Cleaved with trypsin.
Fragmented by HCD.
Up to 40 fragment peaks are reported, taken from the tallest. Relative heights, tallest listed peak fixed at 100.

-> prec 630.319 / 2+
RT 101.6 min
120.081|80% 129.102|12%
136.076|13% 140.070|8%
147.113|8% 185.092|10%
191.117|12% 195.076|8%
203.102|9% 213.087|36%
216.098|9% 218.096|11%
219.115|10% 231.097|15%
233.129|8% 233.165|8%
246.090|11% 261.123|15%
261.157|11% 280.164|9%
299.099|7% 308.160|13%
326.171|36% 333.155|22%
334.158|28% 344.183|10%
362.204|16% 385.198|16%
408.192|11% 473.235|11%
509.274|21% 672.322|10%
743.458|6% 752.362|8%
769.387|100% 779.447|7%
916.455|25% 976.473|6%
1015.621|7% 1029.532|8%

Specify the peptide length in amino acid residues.
The peptide is 10 residues long.

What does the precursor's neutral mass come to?
Multiplying (m/z − 1.00728) by 2 gives a neutral mass of 1258.623 Da.

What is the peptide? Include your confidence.
1) ETLFPYFTNK, probability 99%

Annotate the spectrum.
120.081 -> imm F, 129.102 -> y1-H2O, 136.076 -> imm Y, 147.113 -> y1, 203.102 -> a2, 213.087 -> b2-H2O, 216.098 -> internal TN, 231.097 -> b2, 233.129 -> internal PY-CO, 261.123 -> internal PY, 261.157 -> y2, 326.171 -> b3-H2O, 344.183 -> b3, 362.204 -> y3, 385.198 -> y6++, 408.192 -> internal FPY, 473.235 -> b4-H2O, 509.274 -> y4, 752.362 -> y6-NH3, 769.387 -> y6, 916.455 -> y7, 1029.532 -> y8

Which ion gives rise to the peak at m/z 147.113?
m/z 147.113 is y1: the last residue (K), charge 1+.

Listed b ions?
b2 and b3.